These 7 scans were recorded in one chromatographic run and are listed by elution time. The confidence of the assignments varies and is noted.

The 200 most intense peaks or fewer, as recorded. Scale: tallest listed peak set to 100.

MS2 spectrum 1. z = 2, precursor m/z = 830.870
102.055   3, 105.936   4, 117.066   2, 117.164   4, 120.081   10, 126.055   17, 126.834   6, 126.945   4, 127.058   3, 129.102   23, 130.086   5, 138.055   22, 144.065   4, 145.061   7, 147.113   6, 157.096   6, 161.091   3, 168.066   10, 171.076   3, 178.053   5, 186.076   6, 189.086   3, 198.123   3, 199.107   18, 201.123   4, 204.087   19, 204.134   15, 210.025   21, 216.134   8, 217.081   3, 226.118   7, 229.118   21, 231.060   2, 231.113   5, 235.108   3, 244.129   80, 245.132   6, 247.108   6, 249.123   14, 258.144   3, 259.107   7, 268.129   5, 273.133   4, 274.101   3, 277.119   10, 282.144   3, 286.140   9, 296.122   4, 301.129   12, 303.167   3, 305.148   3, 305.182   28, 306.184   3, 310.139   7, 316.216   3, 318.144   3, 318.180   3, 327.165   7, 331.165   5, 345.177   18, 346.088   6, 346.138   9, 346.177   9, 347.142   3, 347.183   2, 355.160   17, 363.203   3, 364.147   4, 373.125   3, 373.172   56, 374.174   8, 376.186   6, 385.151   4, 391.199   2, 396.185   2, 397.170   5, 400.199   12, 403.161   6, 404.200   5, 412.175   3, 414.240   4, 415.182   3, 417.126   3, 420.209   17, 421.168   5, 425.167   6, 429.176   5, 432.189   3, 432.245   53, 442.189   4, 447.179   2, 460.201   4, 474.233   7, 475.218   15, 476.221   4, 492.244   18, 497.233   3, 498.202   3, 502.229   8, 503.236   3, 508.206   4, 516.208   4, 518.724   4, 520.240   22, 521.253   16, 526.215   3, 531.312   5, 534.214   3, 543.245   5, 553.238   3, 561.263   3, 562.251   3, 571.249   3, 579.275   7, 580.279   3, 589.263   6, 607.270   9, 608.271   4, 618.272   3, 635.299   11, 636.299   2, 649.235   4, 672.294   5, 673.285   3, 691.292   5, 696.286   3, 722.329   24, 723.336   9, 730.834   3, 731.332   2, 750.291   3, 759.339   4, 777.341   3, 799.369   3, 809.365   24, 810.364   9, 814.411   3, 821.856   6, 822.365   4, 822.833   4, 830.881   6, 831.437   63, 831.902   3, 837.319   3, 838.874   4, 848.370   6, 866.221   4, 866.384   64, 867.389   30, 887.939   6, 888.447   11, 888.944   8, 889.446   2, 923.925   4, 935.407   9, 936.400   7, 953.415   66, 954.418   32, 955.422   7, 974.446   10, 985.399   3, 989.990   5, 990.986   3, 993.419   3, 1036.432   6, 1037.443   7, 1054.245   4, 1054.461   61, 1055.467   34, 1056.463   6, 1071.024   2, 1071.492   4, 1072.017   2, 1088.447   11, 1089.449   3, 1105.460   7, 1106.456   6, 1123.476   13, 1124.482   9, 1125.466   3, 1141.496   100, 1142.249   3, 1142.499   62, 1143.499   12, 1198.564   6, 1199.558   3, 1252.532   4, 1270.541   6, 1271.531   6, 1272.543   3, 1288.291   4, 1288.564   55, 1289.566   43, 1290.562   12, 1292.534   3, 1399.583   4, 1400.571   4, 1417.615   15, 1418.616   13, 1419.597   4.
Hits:
  TQTVYDSDSQSGSSAK: less likely, 30%
Marked peaks: y1-18 129.102, y1-17 130.086, y1 147.113, y2-17 201.123, a3 303.167, y3 305.182, y3 isotope 306.184, b3 331.165, y8(2+) 376.186, y11-17(2+) 526.215, b6-17 691.292, b7-18 777.341, p-18(2+) 821.856, p-18(2+) isotope 822.365, y9-18 848.370, y9 866.384, y9 isotope 867.389, y10-18 935.407, y10 953.415, y10 isotope 954.418, y10 2nd isotope 955.422, b10 1125.466

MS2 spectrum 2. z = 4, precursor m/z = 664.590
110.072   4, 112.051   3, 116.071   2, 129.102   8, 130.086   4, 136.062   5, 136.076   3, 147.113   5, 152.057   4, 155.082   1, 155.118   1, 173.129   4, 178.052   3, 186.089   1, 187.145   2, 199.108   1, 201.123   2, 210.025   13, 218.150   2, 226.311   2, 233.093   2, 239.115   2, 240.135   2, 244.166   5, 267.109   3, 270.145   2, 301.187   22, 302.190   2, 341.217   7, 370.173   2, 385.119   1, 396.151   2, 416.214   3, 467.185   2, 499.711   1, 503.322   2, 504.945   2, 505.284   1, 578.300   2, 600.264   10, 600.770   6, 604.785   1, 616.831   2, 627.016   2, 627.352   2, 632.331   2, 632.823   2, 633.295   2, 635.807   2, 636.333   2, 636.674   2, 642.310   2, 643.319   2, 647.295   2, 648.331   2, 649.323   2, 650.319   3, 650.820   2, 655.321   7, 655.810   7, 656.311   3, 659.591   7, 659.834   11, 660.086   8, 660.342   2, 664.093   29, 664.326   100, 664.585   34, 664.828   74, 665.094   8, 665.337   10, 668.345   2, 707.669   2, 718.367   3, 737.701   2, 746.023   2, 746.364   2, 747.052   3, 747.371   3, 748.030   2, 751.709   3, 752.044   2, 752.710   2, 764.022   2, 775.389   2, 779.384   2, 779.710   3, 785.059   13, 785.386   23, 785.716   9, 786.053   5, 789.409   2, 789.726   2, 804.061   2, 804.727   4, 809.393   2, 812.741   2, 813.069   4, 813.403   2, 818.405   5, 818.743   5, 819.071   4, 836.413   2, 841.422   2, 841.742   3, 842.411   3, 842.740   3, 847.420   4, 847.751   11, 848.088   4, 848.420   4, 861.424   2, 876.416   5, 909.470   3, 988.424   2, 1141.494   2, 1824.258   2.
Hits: unidentified

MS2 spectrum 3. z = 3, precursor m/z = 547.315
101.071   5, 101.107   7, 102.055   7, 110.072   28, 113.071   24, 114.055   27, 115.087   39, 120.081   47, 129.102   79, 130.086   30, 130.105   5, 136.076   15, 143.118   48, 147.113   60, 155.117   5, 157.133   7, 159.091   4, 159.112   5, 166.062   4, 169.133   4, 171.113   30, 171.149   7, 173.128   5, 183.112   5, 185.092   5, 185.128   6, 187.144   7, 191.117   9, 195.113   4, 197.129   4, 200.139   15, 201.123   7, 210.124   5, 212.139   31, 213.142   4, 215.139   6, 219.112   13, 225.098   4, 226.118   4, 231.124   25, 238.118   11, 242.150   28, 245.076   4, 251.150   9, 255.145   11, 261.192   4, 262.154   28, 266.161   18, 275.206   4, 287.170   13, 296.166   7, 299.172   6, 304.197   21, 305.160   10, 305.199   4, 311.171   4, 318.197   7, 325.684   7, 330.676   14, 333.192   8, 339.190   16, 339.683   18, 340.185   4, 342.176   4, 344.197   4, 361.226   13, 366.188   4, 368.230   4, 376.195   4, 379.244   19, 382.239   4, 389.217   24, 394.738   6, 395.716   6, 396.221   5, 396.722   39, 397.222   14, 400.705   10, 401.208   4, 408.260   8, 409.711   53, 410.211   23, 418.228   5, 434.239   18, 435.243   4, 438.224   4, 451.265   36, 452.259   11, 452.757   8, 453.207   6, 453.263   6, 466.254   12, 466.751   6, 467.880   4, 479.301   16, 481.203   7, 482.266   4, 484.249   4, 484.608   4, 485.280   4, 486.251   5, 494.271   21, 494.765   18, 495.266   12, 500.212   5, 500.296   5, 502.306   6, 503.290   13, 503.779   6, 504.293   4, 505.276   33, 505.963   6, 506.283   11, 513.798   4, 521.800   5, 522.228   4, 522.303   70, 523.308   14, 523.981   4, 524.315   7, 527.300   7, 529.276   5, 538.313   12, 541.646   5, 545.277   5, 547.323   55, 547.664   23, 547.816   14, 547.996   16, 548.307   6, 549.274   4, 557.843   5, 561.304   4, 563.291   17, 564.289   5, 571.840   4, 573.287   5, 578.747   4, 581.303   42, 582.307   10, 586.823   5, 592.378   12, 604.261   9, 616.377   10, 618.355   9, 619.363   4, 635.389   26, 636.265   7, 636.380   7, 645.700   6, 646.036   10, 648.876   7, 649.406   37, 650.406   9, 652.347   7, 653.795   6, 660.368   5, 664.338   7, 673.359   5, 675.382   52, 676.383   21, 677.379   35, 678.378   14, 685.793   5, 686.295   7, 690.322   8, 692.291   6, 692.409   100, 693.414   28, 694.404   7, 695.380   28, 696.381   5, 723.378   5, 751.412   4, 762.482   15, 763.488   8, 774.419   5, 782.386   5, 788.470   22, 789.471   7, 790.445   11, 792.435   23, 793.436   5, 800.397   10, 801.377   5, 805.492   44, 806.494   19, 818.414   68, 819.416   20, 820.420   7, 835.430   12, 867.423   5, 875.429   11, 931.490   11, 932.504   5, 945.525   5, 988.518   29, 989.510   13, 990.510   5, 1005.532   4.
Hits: no confident match

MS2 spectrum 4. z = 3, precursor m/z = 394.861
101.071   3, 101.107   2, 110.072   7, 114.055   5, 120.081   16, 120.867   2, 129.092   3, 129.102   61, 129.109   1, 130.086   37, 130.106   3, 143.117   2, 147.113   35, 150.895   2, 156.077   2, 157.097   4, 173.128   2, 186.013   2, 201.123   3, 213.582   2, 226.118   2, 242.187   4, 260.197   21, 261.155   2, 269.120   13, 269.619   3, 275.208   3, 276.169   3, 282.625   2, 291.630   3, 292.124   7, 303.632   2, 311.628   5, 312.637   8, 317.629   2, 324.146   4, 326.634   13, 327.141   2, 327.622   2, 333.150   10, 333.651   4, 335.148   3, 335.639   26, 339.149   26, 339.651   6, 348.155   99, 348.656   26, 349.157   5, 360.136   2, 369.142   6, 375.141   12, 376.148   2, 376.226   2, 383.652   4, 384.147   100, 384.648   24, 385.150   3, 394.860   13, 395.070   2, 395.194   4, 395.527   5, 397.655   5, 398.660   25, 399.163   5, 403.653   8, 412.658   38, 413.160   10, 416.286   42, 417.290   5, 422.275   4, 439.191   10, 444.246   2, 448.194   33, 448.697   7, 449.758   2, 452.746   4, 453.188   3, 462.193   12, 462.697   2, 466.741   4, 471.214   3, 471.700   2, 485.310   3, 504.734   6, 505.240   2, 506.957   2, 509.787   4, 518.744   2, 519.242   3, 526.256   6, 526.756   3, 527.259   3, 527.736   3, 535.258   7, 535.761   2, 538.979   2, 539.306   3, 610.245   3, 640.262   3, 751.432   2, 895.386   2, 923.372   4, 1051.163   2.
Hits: no reliable match

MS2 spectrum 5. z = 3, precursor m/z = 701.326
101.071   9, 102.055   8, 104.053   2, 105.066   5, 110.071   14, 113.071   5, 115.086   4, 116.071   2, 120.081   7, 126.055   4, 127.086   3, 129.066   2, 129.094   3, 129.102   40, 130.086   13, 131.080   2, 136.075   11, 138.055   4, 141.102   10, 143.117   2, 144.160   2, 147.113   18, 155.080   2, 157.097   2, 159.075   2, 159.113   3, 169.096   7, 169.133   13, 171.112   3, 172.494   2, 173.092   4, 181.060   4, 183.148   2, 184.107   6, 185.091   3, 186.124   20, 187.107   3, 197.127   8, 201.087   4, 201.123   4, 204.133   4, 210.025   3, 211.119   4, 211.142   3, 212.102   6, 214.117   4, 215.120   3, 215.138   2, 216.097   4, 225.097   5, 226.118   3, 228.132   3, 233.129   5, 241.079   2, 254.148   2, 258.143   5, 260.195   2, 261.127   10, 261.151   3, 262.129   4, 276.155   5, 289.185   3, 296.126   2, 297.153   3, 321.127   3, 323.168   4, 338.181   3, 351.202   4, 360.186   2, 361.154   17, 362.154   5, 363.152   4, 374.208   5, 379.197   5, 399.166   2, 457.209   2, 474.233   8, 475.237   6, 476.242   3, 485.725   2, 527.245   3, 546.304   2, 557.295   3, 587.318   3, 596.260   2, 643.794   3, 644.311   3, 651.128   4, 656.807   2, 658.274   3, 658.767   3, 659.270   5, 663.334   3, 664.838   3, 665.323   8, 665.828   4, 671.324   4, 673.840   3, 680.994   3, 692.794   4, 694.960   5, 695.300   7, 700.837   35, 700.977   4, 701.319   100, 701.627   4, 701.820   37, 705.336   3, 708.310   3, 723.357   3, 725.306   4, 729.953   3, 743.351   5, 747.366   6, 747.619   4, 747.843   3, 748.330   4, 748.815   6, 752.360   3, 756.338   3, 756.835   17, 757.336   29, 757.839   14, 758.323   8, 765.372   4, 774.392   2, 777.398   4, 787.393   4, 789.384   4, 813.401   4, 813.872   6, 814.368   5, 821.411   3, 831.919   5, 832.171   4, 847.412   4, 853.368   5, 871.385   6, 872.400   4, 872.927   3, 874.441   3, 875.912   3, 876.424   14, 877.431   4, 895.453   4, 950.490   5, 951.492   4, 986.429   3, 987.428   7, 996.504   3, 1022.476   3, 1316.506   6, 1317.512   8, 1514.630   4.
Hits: unknown

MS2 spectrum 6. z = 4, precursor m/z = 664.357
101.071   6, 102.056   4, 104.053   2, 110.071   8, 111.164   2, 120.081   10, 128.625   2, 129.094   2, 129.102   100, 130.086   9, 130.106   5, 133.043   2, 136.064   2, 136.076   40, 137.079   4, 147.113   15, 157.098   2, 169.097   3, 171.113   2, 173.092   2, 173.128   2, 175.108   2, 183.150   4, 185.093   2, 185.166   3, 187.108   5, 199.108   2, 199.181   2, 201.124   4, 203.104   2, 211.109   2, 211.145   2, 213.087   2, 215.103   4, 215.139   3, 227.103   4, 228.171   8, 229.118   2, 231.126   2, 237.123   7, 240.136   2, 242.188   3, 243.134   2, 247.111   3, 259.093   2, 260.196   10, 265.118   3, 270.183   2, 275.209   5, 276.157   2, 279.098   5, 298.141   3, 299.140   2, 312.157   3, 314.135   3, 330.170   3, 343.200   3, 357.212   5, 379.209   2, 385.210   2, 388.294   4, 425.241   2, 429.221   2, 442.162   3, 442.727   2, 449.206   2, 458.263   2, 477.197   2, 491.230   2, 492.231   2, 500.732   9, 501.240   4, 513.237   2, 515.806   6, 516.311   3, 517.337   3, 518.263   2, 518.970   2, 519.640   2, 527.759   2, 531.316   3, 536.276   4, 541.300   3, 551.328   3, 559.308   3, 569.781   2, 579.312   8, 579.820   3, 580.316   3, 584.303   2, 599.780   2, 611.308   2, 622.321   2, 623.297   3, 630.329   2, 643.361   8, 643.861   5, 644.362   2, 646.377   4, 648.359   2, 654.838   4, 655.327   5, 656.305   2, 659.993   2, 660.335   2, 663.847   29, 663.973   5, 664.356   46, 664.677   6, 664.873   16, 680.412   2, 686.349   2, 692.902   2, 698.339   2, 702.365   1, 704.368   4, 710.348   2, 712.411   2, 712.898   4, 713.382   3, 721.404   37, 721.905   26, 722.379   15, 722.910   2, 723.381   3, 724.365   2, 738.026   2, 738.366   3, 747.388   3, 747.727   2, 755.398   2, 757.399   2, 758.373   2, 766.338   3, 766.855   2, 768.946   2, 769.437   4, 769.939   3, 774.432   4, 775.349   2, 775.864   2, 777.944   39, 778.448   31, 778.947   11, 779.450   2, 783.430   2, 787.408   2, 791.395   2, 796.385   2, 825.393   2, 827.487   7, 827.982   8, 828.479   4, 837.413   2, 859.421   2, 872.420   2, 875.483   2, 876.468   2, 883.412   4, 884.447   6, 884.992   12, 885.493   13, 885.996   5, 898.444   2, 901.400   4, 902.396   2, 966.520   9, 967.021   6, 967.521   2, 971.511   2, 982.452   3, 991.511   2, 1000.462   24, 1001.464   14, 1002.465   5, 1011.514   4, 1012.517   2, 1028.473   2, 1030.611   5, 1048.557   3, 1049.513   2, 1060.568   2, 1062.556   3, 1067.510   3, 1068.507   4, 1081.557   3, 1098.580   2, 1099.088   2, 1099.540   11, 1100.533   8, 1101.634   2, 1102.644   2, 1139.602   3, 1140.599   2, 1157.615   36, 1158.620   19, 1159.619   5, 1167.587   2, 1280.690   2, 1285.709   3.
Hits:
  VKETTYYDVLGVKPNATQEELKK picked at isotope +1: highly likely, 90%
Formula: C119H193N29O39
Marked peaks: Q immonium 101.071, E immonium 102.056, y1-18 129.102, y1-17 130.086, y1-18 isotope 130.106, Y immonium 136.076, Y immonium isotope 137.079, y1 147.113, internal-GV 157.098, internal-LG 171.113, internal-AT 173.092, internal-TT-28 175.108, internal-TT-18 185.093, internal-DV-28 187.108, internal-TT 203.104, b2-17 211.145, internal-DV 215.103, internal-EL-28 215.139, b2 228.171, internal-TY-28 237.123, internal-LK 242.188, internal-EL 243.134, internal-EE 259.093, internal-TY 265.118, internal-VLG 270.183, y2 275.209, internal-YD 279.098, b3 357.212, y6-17(2+) 379.209, internal-DVLG 385.210, y3 388.294, internal-YYD 442.162, b4 458.263, b8-17(2+) 492.231, b8(2+) 500.732, y4 517.337, y14(3+) 518.970, a5 531.316, b5-18 541.300, b5 559.308, y10(2+) 579.312, y11(2+) 643.361, y11(2+) isotope 643.861, y11(2+) 2nd isotope 644.362, y5 646.377, y12(2+) 692.902, b6-18 704.368, y13-18(2+) 712.411, y13-17(2+) 712.898, y13(2+) 721.404, y13(2+) isotope 721.905, b6 722.379, b6 isotope 723.381, y6-17 757.399, y14-18(2+) 768.946, y14-17(2+) 769.437, y14-17(2+) isotope 769.939, y6 774.432, y14(2+) 777.944, y14(2+) isotope 778.448, y14(2+) 2nd isotope 778.947, y14(2+) 3rd isotope 779.450, y15(2+) 827.487, y15(2+) isotope 827.982, y15(2+) 2nd isotope 828.479, y7 875.483, y16-17(2+) 876.468, y16(2+) 884.992, y16(2+) isotope 885.493, y16(2+) 2nd isotope 885.996, y17(2+) 966.520, y17(2+) isotope 967.021, y17(2+) 2nd isotope 967.521, b8-18 982.452, b8 1000.462, b8 isotope 1001.464, b8 2nd isotope 1002.465, y9 1060.568, y19(2+) 1098.580, y19(2+) isotope 1099.088, b9 1099.540, y10-18 1139.602, y10-18 isotope 1140.599, y10 1157.615, y10 isotope 1158.620, y10 2nd isotope 1159.619, y11 1285.709

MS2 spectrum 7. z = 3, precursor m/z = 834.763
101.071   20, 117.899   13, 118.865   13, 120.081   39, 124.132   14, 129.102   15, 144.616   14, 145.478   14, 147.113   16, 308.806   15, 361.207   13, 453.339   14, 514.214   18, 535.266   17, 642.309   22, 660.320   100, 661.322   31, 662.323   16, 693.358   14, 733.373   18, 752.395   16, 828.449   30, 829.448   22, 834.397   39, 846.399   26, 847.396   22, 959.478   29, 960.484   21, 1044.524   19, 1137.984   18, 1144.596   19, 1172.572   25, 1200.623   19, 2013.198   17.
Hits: no confident match

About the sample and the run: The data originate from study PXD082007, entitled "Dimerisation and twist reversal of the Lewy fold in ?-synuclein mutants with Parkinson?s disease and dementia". In terms of species, the sample is from Homo sapiens. The sample: material: brain; extract: sarkosyl-insoluble fraction; clinical group: Parkinson's disease; method: label-free LC-MS/MS, Q Exactive Plus. Enzyme used for proteolysis: trypsin. Fragmentation method: HCD.